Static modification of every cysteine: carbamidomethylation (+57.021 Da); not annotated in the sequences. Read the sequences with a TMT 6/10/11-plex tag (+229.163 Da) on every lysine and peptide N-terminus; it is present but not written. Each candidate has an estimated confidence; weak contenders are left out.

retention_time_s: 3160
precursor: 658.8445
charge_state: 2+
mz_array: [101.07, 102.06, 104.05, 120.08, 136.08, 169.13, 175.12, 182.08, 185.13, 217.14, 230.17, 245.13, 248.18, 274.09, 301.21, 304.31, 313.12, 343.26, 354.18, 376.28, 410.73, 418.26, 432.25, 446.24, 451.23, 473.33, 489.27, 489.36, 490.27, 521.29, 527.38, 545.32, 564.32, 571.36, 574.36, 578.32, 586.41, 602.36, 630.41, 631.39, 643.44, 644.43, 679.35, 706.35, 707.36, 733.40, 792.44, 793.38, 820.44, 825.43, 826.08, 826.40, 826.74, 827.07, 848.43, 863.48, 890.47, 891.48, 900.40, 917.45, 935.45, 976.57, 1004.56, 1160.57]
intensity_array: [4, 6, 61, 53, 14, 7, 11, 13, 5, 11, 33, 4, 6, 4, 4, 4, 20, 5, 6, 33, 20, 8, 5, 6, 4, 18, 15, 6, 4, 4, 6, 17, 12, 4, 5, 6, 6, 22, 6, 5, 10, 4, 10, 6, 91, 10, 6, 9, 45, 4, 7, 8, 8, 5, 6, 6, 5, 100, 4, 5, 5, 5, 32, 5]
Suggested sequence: GSFGELALMY
Probability: 99%
Other contenders: none in contention
PTMs: only the fixed ones | Calculated mass: 1315.6685 Da | Matched intensity: 59% | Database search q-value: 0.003
Interpreted peaks: {"182.08": "y1+", "313.12": "y2+", "521.29": "b3+", "578.32": "b4+", "707.36": "b5+", "820.44": "b6+", "891.48": "b7+", "1004.56": "b8+", "792.44": "a6+", "863.48": "a7+", "976.57": "a8+", "185.13": "internal-LA", "217.14": "internal-LM-CO", "245.13": "internal-LM", "102.06": "imm(E)", "104.05": "imm(M)", "120.08": "imm(F)", "136.08": "imm(Y)", "230.17": "intact tag"}

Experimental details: In terms of species, the sample is from Rattus norvegicus. Sample details: material: adenohypophysis; multiplexed conditions: negative control and GnRH (gonadorelin) treated. Proteolysis: trypsin. Fragmentation was carried out by HCD, with Q Exactive HF as the instrument.